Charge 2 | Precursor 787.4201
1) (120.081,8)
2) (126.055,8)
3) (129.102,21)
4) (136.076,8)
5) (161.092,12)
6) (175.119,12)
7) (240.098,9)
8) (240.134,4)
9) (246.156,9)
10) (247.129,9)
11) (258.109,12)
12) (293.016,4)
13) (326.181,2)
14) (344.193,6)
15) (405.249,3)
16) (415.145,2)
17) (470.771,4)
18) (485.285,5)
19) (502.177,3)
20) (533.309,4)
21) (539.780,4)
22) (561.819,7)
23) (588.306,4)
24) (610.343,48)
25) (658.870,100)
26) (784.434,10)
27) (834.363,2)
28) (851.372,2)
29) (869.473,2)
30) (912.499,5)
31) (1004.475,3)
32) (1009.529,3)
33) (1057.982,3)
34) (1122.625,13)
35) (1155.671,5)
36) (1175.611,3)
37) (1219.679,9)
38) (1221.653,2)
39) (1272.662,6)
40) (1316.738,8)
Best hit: EQPPPLQSPPQSLR, probability 0.90
Elemental formula: C69H112N20O22; Monoisotopic mass: 1572.8260 Da; Intensity explained: 64%; Backbone bonds with an ion: 6 of 13; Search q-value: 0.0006; Protein: Mitotic deacetylase associated SANT domain protein (Mideas, E9Q2I4); Residues: 27-40; Species: Mus musculus
Ions assigned: y1+ (175.119), b2-H2O+ (240.098), b2+ (258.109), internal PPPL (405.249), y4-H2O+ (485.285), internal PPPLQ (533.309), y10++ (561.819), y11++ (610.343), y12++ (658.870), y7+ (784.434), y8+ (912.499), y10+ (1122.625), y11+ (1219.679), y12+ (1316.738)

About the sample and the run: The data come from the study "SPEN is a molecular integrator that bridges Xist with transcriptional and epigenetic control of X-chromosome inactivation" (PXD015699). Sample source (organism): Mus musculus. Sample conditions: material: nuclear extract; extract: GFP-trap immunoprecipitate. Enzymatic digestion was performed using trypsin. Peptides were fragmented with HCD and the spectra were recorded on Q Exactive HF-X.